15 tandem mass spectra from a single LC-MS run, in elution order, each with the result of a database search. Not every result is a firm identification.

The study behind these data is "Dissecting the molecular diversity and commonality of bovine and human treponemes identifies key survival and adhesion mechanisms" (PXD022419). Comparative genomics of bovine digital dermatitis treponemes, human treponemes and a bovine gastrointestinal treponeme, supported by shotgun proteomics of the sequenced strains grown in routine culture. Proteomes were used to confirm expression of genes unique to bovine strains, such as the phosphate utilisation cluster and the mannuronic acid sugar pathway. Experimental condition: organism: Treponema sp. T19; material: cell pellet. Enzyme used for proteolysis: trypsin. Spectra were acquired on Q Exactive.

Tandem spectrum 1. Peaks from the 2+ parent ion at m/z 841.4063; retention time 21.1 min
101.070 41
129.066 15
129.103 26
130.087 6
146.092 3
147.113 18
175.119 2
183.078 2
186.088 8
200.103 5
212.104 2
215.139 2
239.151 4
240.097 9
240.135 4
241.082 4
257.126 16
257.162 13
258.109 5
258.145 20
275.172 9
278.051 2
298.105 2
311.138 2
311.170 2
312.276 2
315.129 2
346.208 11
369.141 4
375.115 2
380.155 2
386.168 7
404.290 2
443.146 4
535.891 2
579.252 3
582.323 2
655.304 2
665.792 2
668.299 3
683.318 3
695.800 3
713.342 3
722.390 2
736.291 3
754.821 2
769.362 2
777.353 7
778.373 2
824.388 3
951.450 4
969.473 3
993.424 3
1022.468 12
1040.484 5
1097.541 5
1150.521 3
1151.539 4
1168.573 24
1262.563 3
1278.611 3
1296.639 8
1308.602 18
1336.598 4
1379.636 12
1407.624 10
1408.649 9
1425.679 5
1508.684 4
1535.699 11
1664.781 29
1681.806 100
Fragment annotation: y1 +K = 147.113 | y2 +Q = 275.172 | y3 +A = 346.208 | y9 = 1097.541 | y10 +A = 1168.573 | y11 +Q = 1296.639 | y12 +E = 1425.679 | y12^2+ = 713.342 | b2 +AG = 129.066 | b3 +Q = 257.126 | b4 +E = 386.168 | b7 +QAE[Cation:Na] = 736.291 | b9 +KE = 993.424 | b12 +ETL = 1336.598 | b13 +A = 1407.624 | b14 +Q = 1535.699 | y1-18 = 129.103 | y1-17 = 130.087 | y2-18 = 257.162 | y2-17 = 258.145 | y10-17 = 1151.539 | y11-18 = 1278.611 | y12-17 = 1408.649 | b3-17 = 240.097 | b4-17 = 369.141 | b13-17^2+ = 695.800 | a2 = 101.070 | a12 = 1308.602 | a13 = 1379.636 | p = 1681.806 | internal-GQ = 186.088 | internal-QA = 200.103 | internal-TL = 215.139 | internal-QE = 258.109 | internal-GQE = 315.129
Candidate peptides:
1. AGQEQAEKEETLAQK plus a sodium ion in place of a proton (+21.982 Da), site not determined: 0.90

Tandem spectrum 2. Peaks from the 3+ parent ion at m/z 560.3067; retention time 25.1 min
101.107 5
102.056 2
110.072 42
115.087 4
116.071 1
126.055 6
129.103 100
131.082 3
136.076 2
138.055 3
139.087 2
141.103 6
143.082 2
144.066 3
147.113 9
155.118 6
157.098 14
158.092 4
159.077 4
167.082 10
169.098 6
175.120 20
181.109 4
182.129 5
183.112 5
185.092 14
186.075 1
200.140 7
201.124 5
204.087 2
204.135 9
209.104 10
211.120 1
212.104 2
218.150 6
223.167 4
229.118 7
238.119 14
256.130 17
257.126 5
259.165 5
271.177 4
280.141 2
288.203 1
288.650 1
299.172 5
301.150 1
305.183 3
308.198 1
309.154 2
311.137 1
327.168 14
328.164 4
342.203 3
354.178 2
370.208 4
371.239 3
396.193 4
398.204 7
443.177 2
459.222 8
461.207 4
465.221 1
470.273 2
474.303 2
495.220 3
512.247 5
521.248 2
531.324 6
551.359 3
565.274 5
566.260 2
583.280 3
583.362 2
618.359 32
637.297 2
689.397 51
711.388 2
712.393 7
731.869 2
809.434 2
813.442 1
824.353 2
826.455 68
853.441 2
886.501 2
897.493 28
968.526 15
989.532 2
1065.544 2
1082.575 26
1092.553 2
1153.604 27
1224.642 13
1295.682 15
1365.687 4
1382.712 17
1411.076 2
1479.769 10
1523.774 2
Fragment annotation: y1 +R = 175.120 | y2 +L = 288.203 | y4 +SV = 474.303 | y5 +G = 531.324 | y6 +S = 618.359 | y7 +A = 689.397 | y8 +H = 826.455 | y9 +A = 897.493 | y10 +A = 968.526 | y11 +N = 1082.575 | y12 +A = 1153.604 | y13 +A = 1224.642 | y14 +A = 1295.682 | y16 +P[Oxidation]A = 1479.769 | b2 +KA = 200.140 | b3^2+ +P[Oxidation] = 157.098 | b7^2+ = 299.172 | b8 +N = 711.388 | y1-17 = 158.092 | y2-17 = 271.177 | y8-17 = 809.434 | y11-17 = 1065.544 | y16-17^2+ = 731.869 | b2-18 = 182.129 | b2-17 = 183.112 | a1 = 101.107 | internal-AA-28 = 115.087 | internal-AS-28 = 131.082 | internal-AA = 143.082 | internal-AS = 159.077 | internal-AH-28 = 181.109 | internal-AP[Oxidation] = 185.092 | internal-AH = 209.104 | internal-AP[Oxidation]A = 256.130 | internal-AAN = 257.126 | internal-AAH = 280.141 | internal-AP[Oxidation]AA = 327.168 | internal-AAAN = 328.164 | internal-P[Oxidation]AAAA = 398.204 | internal-P[Oxidation]AAAAN = 512.247 | imm(H) = 110.072
Candidate peptides:
1. KAP[Oxidation]AAAANAAHASGSVLR: 0.70
2. none of these: 0.30

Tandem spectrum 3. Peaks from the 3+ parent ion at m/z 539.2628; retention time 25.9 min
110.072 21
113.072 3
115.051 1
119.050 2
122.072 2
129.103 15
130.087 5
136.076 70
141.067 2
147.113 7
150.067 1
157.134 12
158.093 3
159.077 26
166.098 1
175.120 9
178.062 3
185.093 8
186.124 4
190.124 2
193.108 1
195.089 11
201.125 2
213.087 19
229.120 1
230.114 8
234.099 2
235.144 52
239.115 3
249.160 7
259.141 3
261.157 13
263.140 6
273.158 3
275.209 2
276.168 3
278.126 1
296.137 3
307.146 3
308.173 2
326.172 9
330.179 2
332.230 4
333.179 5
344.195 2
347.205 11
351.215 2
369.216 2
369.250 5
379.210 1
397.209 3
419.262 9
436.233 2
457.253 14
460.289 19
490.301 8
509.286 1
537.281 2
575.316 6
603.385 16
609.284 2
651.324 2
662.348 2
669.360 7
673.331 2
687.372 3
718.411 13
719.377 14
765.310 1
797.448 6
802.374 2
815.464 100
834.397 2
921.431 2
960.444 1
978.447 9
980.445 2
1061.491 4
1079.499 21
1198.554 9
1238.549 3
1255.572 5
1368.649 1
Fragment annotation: y1 +R = 175.120 | y2 +T = 276.168 | y3 +A = 347.205 | y4 +L = 460.289 | y5 +D = 575.316 | y6 +S = 662.348 | y7 +G = 719.377 | y8 +D = 834.397 | y9 +S = 921.431 | y10 +G = 978.447 | y11 +T = 1079.499 | b2 +TG = 159.077 | b3 +A = 230.114 | b6 +LGH = 537.281 | y1-17 = 158.093 | y2-17 = 259.141 | y3-17 = 330.179 | y10-18 = 960.444 | y11-18 = 1061.491 | y12-18 = 1198.554 | y13-18 = 1255.572 | y14-18 = 1368.649 | b2-18 = 141.067 | a6 = 509.286 | internal-GHT-18 = 278.126 | internal-GHT = 296.137 | internal-LGH = 308.173 | internal-ALGH = 379.210 | imm(H) = 110.072
Candidate peptides:
1. TGALGHTGSDGSDLATR: 0.75
2. none of these: 0.25

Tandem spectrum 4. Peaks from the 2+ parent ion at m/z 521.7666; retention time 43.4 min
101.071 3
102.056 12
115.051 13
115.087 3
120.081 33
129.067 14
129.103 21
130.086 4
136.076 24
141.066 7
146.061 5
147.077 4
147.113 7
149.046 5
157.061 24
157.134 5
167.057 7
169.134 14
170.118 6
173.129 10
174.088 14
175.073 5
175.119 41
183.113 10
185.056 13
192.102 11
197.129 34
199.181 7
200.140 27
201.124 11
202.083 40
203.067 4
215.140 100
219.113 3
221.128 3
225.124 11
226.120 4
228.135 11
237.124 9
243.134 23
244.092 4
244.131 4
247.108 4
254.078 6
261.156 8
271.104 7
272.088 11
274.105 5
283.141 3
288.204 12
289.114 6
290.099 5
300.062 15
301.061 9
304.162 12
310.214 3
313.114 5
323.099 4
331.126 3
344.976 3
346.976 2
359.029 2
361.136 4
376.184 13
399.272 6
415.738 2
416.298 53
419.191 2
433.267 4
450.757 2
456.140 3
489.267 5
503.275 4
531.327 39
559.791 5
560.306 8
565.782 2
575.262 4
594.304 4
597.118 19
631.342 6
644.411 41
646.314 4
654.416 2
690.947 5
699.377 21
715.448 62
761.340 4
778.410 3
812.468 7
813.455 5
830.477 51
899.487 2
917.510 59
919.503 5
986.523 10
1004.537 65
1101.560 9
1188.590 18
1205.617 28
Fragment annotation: y1 +K = 147.113 | y3 +GG = 261.156 | y4 +N[Deamidated] = 376.184 | y5 +I = 489.267 | y6 +A = 560.306 | y7 +A = 631.342 | y8 +F = 778.410 | y1-18 = 129.103 | y1-17 = 130.086 | y3-17 = 244.131 | b2-18 = 247.108 | a2 = 237.124 | imm(F) = 120.081 | imm(Y) = 136.076
Candidate peptides:
1. YTFAAIN[Deamidated]GGK: 0.90

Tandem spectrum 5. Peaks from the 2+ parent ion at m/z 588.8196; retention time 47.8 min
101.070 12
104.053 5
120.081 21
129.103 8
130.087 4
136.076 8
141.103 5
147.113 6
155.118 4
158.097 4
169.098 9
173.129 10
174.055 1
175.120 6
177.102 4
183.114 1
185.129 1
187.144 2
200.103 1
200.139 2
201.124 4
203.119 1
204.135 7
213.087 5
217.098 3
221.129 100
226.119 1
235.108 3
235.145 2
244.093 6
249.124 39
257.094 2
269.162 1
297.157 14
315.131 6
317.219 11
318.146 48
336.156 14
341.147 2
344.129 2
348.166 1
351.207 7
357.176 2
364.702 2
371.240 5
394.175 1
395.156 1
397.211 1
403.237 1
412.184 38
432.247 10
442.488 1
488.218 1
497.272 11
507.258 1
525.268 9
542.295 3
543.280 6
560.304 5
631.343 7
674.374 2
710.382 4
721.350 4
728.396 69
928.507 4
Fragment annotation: y1 +K = 147.113 | y2 +G = 204.135 | y3 +L = 317.219 | y4 +D = 432.247 | y5 +Q = 560.304 | y6 +A = 631.343 | y7 +P = 728.396 | y7^2+ = 364.702 | y9 +SI = 928.507 | b2 +TF = 249.124 | b3 +S = 336.156 | y1-18 = 129.103 | y1-17 = 130.087 | y5-18 = 542.295 | y5-17 = 543.280 | y7-18 = 710.382 | b3-18 = 318.146 | a2 = 221.129 | internal-PA-28 = 141.103 | internal-PA = 169.098 | internal-SI-28 = 173.129 | internal-SI-18 = 183.114 | internal-AQ = 200.103 | internal-SI = 201.124 | internal-FS-18 = 217.098 | internal-FS = 235.108 | internal-QD = 244.093 | internal-PAQ = 297.157 | internal-AQD = 315.131 | internal-QDL = 357.176 | internal-PAQD = 412.184 | internal-PAQDL = 525.268 | imm(Q) = 101.070 | imm(F) = 120.081
Candidate peptides:
1. TFSIPAQDLGK: 0.75
2. none of these: 0.25

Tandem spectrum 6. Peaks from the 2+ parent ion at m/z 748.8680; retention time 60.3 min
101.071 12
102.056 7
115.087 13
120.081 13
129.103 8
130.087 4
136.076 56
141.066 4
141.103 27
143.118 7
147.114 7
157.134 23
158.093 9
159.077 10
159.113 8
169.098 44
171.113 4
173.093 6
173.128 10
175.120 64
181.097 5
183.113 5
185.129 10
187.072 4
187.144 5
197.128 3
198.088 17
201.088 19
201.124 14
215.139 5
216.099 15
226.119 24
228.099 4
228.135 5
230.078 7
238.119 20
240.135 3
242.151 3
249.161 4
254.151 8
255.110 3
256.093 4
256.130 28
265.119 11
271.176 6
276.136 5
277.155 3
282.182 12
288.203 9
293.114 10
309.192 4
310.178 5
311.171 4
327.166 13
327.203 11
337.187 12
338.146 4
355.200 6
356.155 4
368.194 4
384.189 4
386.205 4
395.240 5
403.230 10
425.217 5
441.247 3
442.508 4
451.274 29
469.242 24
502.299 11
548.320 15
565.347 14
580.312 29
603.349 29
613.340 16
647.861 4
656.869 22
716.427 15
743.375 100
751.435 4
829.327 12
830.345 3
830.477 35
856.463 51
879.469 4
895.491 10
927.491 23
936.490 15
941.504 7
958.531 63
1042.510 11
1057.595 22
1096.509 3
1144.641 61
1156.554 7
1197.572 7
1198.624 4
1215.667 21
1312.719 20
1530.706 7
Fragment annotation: y1 +R = 175.120 | y3 +LY = 451.274 | y4 +P = 548.320 | y6 +LW[Dioxidation] = 879.469 | y7 +G = 936.490 | y8 +C[Carbamidomethyl] = 1096.509 | y9 +T = 1197.572 | b2 +EA = 201.088 | y1-17 = 158.093 | a1 = 102.056 | a2 = 173.093 | imm(Y) = 136.076
Candidate peptides:
1. EAVTC[Carbamidomethyl]GLW[Dioxidation]PLYR: 0.60
2. none of these: 0.40

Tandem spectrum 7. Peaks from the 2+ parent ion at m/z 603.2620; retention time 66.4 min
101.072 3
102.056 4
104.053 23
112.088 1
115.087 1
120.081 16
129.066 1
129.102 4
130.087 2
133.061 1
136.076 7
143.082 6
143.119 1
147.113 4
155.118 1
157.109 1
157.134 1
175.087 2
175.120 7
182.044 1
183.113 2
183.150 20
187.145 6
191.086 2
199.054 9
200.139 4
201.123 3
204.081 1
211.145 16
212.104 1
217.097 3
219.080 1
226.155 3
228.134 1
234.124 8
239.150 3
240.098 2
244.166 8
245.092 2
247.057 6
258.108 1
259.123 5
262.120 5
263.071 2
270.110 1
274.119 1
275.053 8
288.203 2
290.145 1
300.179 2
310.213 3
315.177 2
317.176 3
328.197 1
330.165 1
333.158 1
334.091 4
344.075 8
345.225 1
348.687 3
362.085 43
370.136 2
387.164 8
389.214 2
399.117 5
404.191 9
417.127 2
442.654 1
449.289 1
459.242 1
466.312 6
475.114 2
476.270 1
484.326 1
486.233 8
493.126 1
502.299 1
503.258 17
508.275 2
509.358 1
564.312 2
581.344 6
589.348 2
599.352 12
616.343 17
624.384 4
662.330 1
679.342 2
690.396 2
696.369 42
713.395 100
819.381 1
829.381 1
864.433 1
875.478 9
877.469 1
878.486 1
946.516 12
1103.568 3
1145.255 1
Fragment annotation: y1 +N = 133.061 | y3 +RD = 404.191 | y4 +V = 503.258 | y5 +L = 616.343 | y6 +P = 713.395 | b2 +C[Pyro-carbamidomethyl]M = 275.053 | b3 +S = 362.085 | b4 +M = 493.126 | y3-17 = 387.164 | y4-17 = 486.233 | y6-17 = 696.369 | y6-17^2+ = 348.687 | b3-18 = 344.075 | b4-18 = 475.114 | a2 = 247.057 | a3 = 334.091 | internal-PL-28 = 183.150 | internal-MS-28 = 191.086 | internal-PL = 211.145 | internal-MS = 219.080 | internal-PLV = 310.213 | internal-PLVR = 466.312 | internal-PLVRD = 581.344 | imm(M) = 104.053 | imm(R-17) = 112.088
Candidate peptides:
1. C[Pyro-carbamidomethyl]MSMPLVRDN: 0.75
2. none of these: 0.25

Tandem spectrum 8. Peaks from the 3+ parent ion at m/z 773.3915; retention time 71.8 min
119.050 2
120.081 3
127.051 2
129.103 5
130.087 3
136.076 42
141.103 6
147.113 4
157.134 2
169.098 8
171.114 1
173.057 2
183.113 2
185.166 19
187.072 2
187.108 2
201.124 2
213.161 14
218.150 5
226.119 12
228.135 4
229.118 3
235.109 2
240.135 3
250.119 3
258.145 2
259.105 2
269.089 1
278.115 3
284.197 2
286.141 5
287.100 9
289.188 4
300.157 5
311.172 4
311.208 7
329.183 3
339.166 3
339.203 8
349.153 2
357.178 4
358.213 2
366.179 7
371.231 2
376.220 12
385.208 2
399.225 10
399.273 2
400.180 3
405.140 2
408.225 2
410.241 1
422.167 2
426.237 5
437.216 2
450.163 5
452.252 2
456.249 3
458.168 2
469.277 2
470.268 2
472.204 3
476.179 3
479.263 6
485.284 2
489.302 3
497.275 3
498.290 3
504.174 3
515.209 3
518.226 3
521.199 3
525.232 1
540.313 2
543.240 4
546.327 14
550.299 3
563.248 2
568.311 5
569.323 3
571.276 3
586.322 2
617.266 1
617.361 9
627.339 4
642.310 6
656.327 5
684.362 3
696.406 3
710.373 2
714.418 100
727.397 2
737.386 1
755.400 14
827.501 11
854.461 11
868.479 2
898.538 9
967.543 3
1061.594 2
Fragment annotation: none made
Candidate peptides: unidentified

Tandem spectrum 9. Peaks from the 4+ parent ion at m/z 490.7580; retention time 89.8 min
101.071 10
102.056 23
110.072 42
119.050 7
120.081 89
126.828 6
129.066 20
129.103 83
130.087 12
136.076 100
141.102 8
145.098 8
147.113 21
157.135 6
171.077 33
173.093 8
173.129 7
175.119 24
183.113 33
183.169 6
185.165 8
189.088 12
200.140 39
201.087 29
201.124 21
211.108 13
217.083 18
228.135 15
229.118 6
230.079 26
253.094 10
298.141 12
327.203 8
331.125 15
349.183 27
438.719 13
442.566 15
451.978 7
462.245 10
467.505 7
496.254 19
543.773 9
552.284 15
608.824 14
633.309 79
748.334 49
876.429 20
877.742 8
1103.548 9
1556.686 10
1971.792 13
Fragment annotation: y1 +R = 175.119 | y3 +SS = 349.183 | y4 +F = 496.254 | y5 +H = 633.309 | y6 +D = 748.334 | y7 +K = 876.429 | y7^2+ = 438.719 | y9 +NL = 1103.548 | y9^2+ = 552.284 | y10^2+ +L = 608.824 | b2 +TD = 217.083 | b3 +N = 331.125 | y9-17^2+ = 543.773 | a2 = 189.088 | internal-AE-28 = 173.093 | internal-NL-28 = 200.140 | internal-AE = 201.087 | internal-EV-28 = 201.124 | internal-EV-18 = 211.108 | internal-NL = 228.135 | internal-EV = 229.118 | internal-DN = 230.079 | internal-DH = 253.094 | internal-VLN = 327.203 | imm(E) = 102.056 | imm(H) = 110.072 | imm(F) = 120.081
Candidate peptides:
1. TDNLAEVLNLKDHFSSR at M+1: 0.99

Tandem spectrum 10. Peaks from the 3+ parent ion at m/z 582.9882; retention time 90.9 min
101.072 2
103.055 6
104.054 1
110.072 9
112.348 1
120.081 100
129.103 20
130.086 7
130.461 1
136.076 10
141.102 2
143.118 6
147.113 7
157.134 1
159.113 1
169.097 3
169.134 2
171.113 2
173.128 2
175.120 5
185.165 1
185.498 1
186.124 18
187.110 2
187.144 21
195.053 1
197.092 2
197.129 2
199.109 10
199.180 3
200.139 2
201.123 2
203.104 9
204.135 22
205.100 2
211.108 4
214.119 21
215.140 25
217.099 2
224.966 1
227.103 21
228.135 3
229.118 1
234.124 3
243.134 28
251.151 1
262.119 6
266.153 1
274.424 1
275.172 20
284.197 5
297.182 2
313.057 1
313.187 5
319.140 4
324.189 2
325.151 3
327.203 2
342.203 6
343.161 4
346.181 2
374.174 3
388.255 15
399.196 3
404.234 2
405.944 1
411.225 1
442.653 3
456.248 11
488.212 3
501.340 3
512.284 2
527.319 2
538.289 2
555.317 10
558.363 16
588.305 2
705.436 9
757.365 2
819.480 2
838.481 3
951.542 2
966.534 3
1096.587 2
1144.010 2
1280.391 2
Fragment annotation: y1 +K = 147.113 | y2 +G = 204.135 | y3 +A = 275.172 | y4 +L = 388.255 | y5 +I = 501.340 | y6 +G = 558.363 | y7 +F = 705.436 | y8 +N = 819.480 | y9 +F = 966.534 | b2 +LE = 243.134 | b3 +V = 342.203 | b4 +N = 456.248 | b5 +V = 555.317 | y1-18 = 129.103 | y1-17 = 130.086 | y2-18 = 186.124 | y2-17 = 187.110 | y11-17^2+ = 588.305 | b3-18 = 324.189 | b5-17 = 538.289 | a2 = 215.140 | a5 = 527.319 | internal-GI-28 = 143.118 | internal-VP-28 = 169.134 | internal-GI = 171.113 | internal-VP = 197.129 | internal-PE-28 = 199.109 | internal-EV-28 = 201.123 | internal-EV-18 = 211.108 | internal-VN = 214.119 | internal-PE = 227.103 | internal-EV = 229.118 | internal-FN-28 = 234.124 | internal-FN = 262.119 | internal-GIL = 284.197 | internal-VNV = 313.187 | internal-NFG = 319.140 | internal-EVN-18 = 325.151 | internal-EVN = 343.161 | internal-PEF = 374.174 | internal-PEFN = 488.212 | imm(F) = 120.081
Candidate peptides:
1. LEVNVPEFNFGILAGK: 0.99

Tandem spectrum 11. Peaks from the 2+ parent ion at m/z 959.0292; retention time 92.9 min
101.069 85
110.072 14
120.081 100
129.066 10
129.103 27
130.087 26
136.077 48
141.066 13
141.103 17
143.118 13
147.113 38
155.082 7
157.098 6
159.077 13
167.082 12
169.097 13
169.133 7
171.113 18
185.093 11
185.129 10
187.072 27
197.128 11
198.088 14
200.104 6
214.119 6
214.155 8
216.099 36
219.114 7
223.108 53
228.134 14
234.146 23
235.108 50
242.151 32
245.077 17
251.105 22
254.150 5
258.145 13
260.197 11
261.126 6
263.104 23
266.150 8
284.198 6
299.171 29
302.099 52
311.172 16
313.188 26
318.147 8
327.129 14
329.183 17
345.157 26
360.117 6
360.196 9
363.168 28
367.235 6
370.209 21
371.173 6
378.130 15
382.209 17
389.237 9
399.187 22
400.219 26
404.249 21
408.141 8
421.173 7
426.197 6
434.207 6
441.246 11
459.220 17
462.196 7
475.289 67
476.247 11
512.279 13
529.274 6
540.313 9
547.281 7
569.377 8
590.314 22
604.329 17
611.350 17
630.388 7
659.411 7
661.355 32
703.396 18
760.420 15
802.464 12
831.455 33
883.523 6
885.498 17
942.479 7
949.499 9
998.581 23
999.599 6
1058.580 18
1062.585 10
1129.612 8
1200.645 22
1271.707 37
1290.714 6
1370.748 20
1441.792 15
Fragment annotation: y1 +K = 147.113 | y2 +S = 234.146 | y4 +GL = 404.249 | y5 +A = 475.289 | y6 +D = 590.314 | y7 +A = 661.355 | y8 +V = 760.420 | y9 +A = 831.455 | y11 +VQ = 1058.580 | y12 +A = 1129.612 | y13 +A = 1200.645 | y14 +A = 1271.707 | y15 +V = 1370.748 | y16 +A = 1441.792 | y19^2+ +SQL = 885.498 | b2 +FS = 235.108 | b3 +Q = 363.168 | b4 +L = 476.247 | b5 +A = 547.281 | y1-18 = 129.103 | y1-17 = 130.087 | y10-17 = 942.479 | b3-18 = 345.157 | b4-17 = 459.220 | b5-18 = 529.274 | internal-AAA = 214.119 | internal-AVA = 242.151 | internal-GLS = 258.145 | internal-LAV = 284.198 | internal-AVQ = 299.171 | internal-SQL-18 = 311.172 | internal-QLA = 313.188 | internal-SQL = 329.183 | internal-AAVQ = 370.209 | internal-SQLA = 400.219 | imm(F) = 120.081
Candidate peptides:
1. FSQLAVAAAVQAVADAGLSK: 0.75
2. none of these: 0.25

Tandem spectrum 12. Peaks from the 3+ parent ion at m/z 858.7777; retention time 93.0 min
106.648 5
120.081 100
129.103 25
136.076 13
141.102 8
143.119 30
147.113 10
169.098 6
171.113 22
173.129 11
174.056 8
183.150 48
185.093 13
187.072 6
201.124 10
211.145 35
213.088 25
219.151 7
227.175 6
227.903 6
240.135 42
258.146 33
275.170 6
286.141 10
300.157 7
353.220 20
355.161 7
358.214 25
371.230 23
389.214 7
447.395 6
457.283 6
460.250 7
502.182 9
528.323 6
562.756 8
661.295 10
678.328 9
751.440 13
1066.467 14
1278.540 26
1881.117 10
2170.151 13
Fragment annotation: y1 +K = 147.113 | y2 +Q = 275.170 | y3 +N = 389.214 | y4 +A = 460.250 | y5 +W[Dioxidation] = 678.328 | y9 = 1066.467 | y11 +PD = 1278.540 | b2 +GI = 171.113 | b3 +S = 258.146 | b4 +I = 371.230 | y1-18 = 129.103 | y5-17 = 661.295 | b3-18 = 240.135 | b4-18 = 353.220 | b8-18 = 751.440 | a2 = 143.119 | internal-AP-28 = 141.102 | internal-AP = 169.098 | internal-IS-28 = 173.129 | internal-IP-28 = 183.150 | internal-PD-28 = 185.093 | internal-IS = 201.124 | internal-IP = 211.145 | internal-PD = 213.088 | internal-II = 227.175 | internal-IGD = 286.141 | internal-PIF = 358.214 | internal-PIFV = 457.283 | imm(F) = 120.081
Candidate peptides:
1. GISIIGDIPIFVAPDSSDVW[Dioxidation]ANQK: 0.40
2. none of these: 0.60

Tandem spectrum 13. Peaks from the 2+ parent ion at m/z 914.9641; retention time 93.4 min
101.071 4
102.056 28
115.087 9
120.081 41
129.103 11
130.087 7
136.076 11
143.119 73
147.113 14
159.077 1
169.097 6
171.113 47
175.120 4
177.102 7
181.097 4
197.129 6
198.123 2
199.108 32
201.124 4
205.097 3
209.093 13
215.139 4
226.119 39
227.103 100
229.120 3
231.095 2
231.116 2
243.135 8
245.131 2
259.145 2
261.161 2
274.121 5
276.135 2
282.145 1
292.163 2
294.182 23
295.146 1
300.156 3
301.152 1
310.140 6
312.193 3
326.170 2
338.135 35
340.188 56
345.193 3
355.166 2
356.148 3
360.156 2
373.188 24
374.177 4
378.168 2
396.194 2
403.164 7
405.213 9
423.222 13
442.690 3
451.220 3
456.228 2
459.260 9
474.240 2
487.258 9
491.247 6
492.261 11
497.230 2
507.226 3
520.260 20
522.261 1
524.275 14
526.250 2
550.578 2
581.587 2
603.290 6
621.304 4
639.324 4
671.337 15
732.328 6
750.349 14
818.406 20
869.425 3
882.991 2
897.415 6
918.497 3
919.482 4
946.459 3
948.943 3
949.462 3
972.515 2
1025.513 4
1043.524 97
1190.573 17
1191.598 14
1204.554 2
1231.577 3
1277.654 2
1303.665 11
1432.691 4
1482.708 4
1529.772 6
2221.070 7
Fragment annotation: none made
Candidate peptides: unidentified

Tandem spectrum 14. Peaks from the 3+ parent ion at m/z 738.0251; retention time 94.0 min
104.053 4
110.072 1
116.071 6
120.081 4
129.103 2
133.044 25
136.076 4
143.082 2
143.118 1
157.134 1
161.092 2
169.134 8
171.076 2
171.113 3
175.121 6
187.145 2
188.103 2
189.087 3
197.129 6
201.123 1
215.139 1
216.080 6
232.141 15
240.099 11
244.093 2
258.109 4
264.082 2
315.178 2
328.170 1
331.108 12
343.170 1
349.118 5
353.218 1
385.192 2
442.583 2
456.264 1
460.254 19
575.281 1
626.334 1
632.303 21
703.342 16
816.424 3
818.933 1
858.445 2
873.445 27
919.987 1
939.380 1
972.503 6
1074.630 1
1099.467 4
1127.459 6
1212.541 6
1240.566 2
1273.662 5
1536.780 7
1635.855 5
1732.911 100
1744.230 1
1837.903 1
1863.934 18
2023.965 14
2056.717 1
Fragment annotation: none made
Candidate peptides: unknown

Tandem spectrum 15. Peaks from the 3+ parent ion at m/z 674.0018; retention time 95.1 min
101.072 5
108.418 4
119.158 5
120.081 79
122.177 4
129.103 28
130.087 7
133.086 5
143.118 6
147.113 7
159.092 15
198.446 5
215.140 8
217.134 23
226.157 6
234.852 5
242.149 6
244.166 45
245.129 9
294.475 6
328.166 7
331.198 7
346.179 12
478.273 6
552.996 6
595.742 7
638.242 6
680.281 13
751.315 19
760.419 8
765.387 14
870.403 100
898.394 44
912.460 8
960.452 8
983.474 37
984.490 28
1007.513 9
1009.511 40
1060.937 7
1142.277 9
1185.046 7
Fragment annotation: y1 +K = 147.113 | y2 +P = 244.166 | y3 +S = 331.198 | y4 +F = 478.273 | y6 +TW = 765.387 | y7 +F = 912.460 | y8 +P = 1009.511 | b3 +AGL = 242.149 | b7 = 680.281 | b8 +A = 751.315 | b9 +F = 898.394 | y1-18 = 129.103 | y1-17 = 130.087 | y2-18 = 226.157 | a2 = 101.072 | internal-PF-28 = 217.134 | internal-PF = 245.129 | imm(F) = 120.081 | imm(W) = 159.092
Candidate peptides:
1. AGLETGEAFIPFTWFSPK with a sodium ion in place of a proton (+21.982 Da); the site is not settled: 0.90